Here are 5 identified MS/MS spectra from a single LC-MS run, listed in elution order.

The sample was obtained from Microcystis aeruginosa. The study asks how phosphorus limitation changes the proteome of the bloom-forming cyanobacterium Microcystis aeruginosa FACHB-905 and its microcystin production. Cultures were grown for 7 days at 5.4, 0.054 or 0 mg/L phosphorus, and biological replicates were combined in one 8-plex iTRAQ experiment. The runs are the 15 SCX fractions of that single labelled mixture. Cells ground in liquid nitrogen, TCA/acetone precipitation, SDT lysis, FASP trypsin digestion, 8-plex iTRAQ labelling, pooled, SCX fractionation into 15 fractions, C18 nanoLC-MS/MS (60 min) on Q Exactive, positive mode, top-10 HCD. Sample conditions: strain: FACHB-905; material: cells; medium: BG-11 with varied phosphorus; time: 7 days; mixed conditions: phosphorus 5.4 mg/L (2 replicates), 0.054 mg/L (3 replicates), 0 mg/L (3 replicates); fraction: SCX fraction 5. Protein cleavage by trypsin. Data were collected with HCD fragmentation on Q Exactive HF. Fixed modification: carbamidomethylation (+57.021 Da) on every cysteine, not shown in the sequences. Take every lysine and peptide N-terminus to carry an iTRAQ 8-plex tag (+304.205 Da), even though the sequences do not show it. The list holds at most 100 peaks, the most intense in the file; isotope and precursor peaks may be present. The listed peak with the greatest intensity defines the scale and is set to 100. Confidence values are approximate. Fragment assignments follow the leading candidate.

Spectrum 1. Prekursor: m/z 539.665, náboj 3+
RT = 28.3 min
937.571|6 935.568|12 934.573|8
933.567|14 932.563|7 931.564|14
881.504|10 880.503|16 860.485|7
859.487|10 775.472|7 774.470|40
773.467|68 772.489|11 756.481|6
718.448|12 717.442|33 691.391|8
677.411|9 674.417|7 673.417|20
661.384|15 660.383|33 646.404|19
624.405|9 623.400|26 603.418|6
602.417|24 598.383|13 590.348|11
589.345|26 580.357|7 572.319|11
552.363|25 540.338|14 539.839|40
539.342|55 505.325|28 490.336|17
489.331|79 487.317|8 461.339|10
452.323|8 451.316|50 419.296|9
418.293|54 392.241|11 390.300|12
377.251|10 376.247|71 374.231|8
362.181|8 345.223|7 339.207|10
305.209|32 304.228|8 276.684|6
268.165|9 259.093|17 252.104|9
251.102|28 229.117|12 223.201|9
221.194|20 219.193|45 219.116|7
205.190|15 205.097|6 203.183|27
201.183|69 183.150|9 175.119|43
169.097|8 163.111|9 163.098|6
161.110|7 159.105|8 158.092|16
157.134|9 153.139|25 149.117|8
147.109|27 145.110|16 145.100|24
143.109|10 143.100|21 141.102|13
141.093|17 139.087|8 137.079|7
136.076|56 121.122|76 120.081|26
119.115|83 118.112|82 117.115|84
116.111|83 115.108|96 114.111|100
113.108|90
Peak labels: 113.108 reporter | 114.111 reporter | 115.108 reporter | 116.111 reporter | 117.115 reporter | 118.112 reporter | 119.115 reporter | 121.122 reporter | 305.209 intact tag | 392.241 b1 | 451.316 y1 | 452.323 y1 isotope | 487.317 b2-H2O | 505.325 b2 | 598.383 y2 | 673.417 b4 | 674.417 b4 isotope | 772.489 b5
Best candidate: SIPAVM(ox)VFK picked at isotope +1
Chance of being right: 85%
Formula: C61[13C]14H126N16[15N]2O18S
Bond coverage: 6 of 8
From protein: Thioredoxin (trxA, B0JUH7)
Taxon: Microcystis aeruginosa
Order taken from the database: P3-A4, M6-V7

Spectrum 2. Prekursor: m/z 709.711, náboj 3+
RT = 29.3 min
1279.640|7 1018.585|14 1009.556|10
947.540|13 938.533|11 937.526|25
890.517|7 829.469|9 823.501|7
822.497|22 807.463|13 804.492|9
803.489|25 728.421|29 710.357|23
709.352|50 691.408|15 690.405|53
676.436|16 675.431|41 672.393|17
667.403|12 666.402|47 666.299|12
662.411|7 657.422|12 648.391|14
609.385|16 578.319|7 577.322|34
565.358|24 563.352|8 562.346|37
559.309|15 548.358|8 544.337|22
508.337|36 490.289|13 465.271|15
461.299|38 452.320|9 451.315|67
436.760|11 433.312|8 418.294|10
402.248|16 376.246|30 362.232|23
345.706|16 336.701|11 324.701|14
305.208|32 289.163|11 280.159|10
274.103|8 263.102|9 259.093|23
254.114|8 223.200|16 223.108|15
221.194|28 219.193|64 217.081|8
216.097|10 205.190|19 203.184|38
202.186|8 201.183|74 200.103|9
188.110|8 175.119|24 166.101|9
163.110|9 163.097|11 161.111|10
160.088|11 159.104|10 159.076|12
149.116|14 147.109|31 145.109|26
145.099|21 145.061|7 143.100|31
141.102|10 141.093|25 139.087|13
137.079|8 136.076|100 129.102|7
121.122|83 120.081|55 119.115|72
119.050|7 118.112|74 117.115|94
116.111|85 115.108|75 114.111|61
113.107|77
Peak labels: 113.107 reporter | 114.111 reporter | 115.108 reporter | 116.111 reporter | 117.115 reporter | 118.112 reporter | 119.115 reporter | 121.122 reporter | 136.076 imm(Y) | 137.079 imm(Y) isotope | 216.097 int. GTG | 274.103 int. DTG | 305.208 intact tag | 324.701 y4-H2O++ | 362.232 b1 | 451.315 y1 | 452.320 y1 isotope | 461.299 b2 | 508.337 y2 | 544.337 b3-H2O | 562.346 b3 | 563.352 b3 isotope | 609.385 y3 | 648.391 y4-H2O | 657.422 b4-H2O | 666.402 y4 | 667.403 y4 isotope | 675.431 b4 | 676.436 b4 isotope | 822.497 b5 | 823.501 b5 isotope | 829.469 y5 | 937.526 b6 | 938.533 b6 isotope | 1279.640 b10-H2O
Best candidate: GVTLFDTGDSYGTGK picked at isotope +1
Chance of being right: 99%
Formula: C80[13C]14H148N22[15N]2O31
Bond coverage: 11 of 14
From protein: Aldo/keto reductase (MAE_37350, B0JNX7)
Taxon: Microcystis aeruginosa
Order taken from the database: T7-S10

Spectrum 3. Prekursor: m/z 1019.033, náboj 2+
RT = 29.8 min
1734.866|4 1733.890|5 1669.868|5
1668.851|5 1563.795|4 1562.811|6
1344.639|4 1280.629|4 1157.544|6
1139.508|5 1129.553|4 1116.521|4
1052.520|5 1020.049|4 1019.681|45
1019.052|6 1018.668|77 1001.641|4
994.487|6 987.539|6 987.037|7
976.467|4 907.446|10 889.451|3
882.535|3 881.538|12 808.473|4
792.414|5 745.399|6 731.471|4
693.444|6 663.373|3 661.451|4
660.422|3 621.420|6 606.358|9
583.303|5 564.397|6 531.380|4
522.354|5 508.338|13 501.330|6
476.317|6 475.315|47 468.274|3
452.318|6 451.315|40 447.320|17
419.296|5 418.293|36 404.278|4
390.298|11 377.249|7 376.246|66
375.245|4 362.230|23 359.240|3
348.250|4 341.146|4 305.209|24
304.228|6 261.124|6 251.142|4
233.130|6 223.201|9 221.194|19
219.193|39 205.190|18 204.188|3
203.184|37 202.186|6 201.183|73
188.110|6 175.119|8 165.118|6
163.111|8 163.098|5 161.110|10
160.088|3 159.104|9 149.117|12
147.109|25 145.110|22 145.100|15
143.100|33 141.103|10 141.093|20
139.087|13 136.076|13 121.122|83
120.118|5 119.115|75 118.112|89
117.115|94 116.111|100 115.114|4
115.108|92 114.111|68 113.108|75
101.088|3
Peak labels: 113.108 reporter | 114.111 reporter | 115.108 reporter | 115.114 reporter | 116.111 reporter | 117.115 reporter | 118.112 reporter | 119.115 reporter | 120.118 reporter | 121.122 reporter | 136.076 imm(Y) | 390.298 a1 | 418.293 b1 | 419.296 b1 isotope | 451.315 y1 | 452.318 y1 isotope | 501.330 b2-CH4SO | 564.397 y2 | 693.444 y3 | 745.399 b4-CH4SO | 808.473 y4 | 889.451 b6-CH4SO | 987.037 p-CH4SO++ | 987.539 p-CH4SO++ isotope | 1052.520 b7-CH4SO | 1116.521 b7 | 1280.629 b9-CH4SO | 1344.639 b9
Best candidate: IM(ox)EDSGYIDELK
Chance of being right: 90%
Formula: C75[13C]14H145N19[15N]2O30S
Bond coverage: 6 of 11
From protein: ATP-dependent DNA helicase (pcrA, B0JUH2)
Taxon: Microcystis aeruginosa
Order taken from the database: M2-Y7

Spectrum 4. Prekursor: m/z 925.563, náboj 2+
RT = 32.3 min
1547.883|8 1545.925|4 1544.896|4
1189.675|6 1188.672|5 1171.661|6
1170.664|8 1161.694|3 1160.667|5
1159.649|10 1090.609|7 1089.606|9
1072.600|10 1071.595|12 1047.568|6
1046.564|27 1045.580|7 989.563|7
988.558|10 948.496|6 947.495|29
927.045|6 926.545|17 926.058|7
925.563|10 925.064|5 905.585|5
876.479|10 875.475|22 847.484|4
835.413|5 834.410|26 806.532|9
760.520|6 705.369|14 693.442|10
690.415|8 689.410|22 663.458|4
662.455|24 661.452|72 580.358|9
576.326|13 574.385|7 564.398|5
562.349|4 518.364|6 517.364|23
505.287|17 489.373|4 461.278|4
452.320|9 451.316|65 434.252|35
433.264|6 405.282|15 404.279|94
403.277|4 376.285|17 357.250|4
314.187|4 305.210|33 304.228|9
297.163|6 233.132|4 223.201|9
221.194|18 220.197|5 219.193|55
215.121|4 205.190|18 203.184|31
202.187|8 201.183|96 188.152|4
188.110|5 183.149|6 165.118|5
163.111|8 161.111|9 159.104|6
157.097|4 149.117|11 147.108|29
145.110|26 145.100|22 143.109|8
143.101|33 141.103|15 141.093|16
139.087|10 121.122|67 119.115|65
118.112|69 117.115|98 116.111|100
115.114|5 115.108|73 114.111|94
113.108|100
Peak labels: 113.108 reporter | 114.111 reporter | 115.108 reporter | 115.114 reporter | 116.111 reporter | 117.115 reporter | 118.112 reporter | 119.115 reporter | 121.122 reporter | 305.210 intact tag | 376.285 a1 | 404.279 b1 | 405.282 b1 isotope | 451.316 y1 | 452.320 y1 isotope | 489.373 a2 | 517.364 b2 | 518.364 b2 isotope | 564.398 y2 | 574.385 b3 | 661.452 y3 | 662.455 y3 isotope | 663.458 y3 2nd isotope | 689.410 b4 | 690.415 b4 isotope | 760.520 y4 | 847.484 a6 | 875.475 b6 | 876.479 b6 isotope | 925.064 p++ | 925.563 p++ isotope | 926.058 p++ 2nd isotope | 988.558 b7 | 989.563 b7 isotope | 1071.595 b8-H2O | 1072.600 b8-H2O isotope | 1089.606 b8 | 1090.609 b8 isotope | 1170.664 b9-H2O | 1171.661 b9-H2O isotope | 1188.672 b9 | 1189.675 b9 isotope
Best candidate: VLGDGEITVPLK picked at isotope +1
Chance of being right: 99%
Formula: C70[13C]14H145N19[15N]2O24
Bond coverage: 10 of 11
From protein: Large ribosomal subunit protein uL15 (rplO, B0JHY6)
Taxon: Microcystis aeruginosa
Order taken from the database: G5-E6

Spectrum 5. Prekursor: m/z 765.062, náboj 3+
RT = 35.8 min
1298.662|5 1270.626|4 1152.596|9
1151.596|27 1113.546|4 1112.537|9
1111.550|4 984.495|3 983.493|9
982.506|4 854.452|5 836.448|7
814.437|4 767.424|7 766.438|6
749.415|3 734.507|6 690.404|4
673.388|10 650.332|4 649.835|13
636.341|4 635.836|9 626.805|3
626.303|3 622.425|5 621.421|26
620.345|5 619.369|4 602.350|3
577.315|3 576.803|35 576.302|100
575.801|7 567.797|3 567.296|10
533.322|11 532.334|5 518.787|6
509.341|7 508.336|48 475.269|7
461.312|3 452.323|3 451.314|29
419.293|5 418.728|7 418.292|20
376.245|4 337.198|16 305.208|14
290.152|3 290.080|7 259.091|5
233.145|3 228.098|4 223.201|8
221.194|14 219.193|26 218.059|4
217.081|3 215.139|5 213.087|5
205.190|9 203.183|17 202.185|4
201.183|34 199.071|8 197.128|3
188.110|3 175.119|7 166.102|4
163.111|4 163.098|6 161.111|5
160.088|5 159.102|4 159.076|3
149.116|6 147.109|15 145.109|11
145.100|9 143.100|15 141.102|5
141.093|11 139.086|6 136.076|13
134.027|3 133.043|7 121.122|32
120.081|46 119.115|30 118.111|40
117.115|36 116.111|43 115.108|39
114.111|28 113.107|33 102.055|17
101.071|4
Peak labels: 102.055 imm(E) | 113.107 reporter | 114.111 reporter | 115.108 reporter | 116.111 reporter | 117.115 reporter | 118.111 reporter | 119.115 reporter | 121.122 reporter | 133.043 imm(C(cam)) | 418.292 b1 | 419.293 b1 isotope | 451.314 y1 | 508.336 y2 | 509.341 y2 isotope | 533.322 b2 | 602.350 b3-H2O | 620.345 b3 | 621.421 y3 | 622.425 y3 isotope | 734.507 y4 | 749.415 b4-H2O | 767.424 b4 | 836.448 b5-H2O | 854.452 b5 | 983.493 b6 | 984.495 b6 isotope | 1112.537 b7 | 1113.546 b7 isotope | 1270.626 b9
Best candidate: LN(deam)SFSEETGCEILGK
Chance of being right: 95%
Formula: C85[13C]14H161N23[15N]2O34S
Bond coverage: 12 of 14
From protein: cysteine synthase (cysM, B0JSI1)
Taxon: Microcystis aeruginosa
Order taken from the database: T8-G9, C10-E11